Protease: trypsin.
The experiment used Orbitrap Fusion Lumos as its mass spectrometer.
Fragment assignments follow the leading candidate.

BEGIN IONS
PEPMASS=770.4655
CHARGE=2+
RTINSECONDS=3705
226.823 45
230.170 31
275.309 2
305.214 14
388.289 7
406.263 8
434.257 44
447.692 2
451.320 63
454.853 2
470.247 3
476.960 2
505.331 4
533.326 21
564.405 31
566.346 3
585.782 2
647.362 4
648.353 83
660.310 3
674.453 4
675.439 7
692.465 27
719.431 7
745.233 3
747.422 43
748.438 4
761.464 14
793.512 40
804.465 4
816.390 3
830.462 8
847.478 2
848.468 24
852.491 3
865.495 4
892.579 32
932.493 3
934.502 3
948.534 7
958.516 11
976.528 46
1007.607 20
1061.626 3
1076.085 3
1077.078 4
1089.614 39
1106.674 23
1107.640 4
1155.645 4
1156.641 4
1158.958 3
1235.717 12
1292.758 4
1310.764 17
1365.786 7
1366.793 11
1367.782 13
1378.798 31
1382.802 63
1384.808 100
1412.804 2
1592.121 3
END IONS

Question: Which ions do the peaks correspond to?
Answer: [(648.353, "b3"), (451.320, "y1"), (976.528, "b6"), (434.257, "b1"), (747.422, "b4"), (793.512, "y4"), (1089.614, "b7"), (892.579, "y5"), (564.405, "y2"), (692.465, "y3"), (848.468, "b5"), (1106.674, "y7"), (533.326, "b2"), (1007.607, "y6"), (305.214, "whole tag"), (761.464, "precursor-H2O^2"), (958.516, "b6-H2O"), (830.462, "b5-H2O"), (406.263, "a1"), (675.439, "y3-NH3"), (948.534, "a6"), (719.431, "a4"), (674.453, "y3-H2O"), (505.331, "a2")]

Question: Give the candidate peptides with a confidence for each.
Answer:
1. (+304.21)-EVDVTQLK(+304.21) - firm

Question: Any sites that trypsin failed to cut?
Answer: None.

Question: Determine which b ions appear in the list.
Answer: b1, b2, b3, b4, b5, b6 and b7.